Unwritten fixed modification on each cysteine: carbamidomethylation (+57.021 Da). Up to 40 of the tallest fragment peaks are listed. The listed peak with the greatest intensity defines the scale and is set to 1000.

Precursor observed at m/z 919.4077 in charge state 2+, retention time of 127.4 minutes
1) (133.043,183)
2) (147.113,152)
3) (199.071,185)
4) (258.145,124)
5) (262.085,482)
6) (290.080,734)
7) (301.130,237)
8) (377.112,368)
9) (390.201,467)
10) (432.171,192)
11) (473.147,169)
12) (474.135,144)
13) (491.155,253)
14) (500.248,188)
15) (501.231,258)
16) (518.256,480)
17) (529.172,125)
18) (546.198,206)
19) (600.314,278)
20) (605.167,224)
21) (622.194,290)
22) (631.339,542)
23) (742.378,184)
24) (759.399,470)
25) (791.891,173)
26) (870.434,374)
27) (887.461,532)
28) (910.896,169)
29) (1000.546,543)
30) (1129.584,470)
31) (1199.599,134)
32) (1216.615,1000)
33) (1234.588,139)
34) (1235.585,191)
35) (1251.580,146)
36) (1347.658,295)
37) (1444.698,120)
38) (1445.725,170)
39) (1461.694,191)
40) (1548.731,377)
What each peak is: {"y1": 147.113, "y3": 390.201, "y4": 518.256, "y5": 631.339, "y6": 759.399, "y7": 887.461, "y8": 1000.546, "y9": 1129.584, "y10": 1216.615, "y11": 1347.658, "y12": 1461.694, "y13": 1548.731, "b2": 290.080, "b3": 377.112, "b4": 491.155, "b5": 622.194, "y2-H2O": 258.145, "y4-H2O": 500.248, "y4-NH3": 501.231, "y6-NH3": 742.378, "y7-NH3": 870.434, "y10-NH3": 1199.599, "b4-H2O": 473.147, "b5-NH3": 605.167, "a1": 133.043, "a2": 262.085, "prec-NH3++": 910.896}
Ranked matches:
1. CESNMSELQQLQNEK (confident, 99%)
Mods: only the fixed ones
Precursor error: +1.4 ppm
Intensity explained: 81%
Cleavages seen: 12 of 14
From protein: Serine/threonine-protein kinase 10 (STK10, O94804)
Protein positions: 873-887
Residues whose order the peaks leave open: C1-E2, N13-E14

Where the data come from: The sample analysed here came from Homo sapiens. Conditions of this sample: material: peripheral blood mononuclear cell nuclear extract; treatment: none (nuclear proteome); extract: nuclear extract, FASP digest; method: label-free, SAX fractionation; fraction: SAX pH 8. MS2 fragmentation method: HCD.